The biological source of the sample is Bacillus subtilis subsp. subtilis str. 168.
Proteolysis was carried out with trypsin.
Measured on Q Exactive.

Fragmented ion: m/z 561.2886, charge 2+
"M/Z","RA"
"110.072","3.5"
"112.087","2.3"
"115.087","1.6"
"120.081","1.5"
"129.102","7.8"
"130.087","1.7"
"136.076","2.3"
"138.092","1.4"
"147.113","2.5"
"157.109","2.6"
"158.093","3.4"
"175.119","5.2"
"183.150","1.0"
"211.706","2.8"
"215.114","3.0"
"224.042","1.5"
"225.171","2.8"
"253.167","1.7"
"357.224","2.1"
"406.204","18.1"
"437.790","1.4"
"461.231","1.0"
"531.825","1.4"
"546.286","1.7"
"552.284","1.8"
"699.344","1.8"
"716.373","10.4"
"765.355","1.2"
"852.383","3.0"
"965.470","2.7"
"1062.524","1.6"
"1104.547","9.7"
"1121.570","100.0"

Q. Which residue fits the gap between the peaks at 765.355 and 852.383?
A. Observed 87.028, residue mass 87.032, matched to serine (S).

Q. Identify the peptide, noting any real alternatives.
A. RISPFDSSGR, confident, 99%

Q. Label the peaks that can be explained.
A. 175.119 = y1, 406.204 = y4, 765.355 = y7, 852.383 = y8, 965.470 = y9, 357.224 = b3, 716.373 = b6, 157.109 = y1-H2O, 158.093 = y1-NH3, 215.114 = y2-NH3, 253.167 = b2-NH3, 699.344 = b6-NH3, 552.284 = p-H2O++, 1121.570 = p, 112.087 = R-NH3 immonium, 120.081 = F immonium

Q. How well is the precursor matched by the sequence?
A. The error is +0.1 ppm, given a calculated m/z of 561.2885.

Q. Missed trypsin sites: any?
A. 1: after R1.

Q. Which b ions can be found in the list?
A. b3 and b6.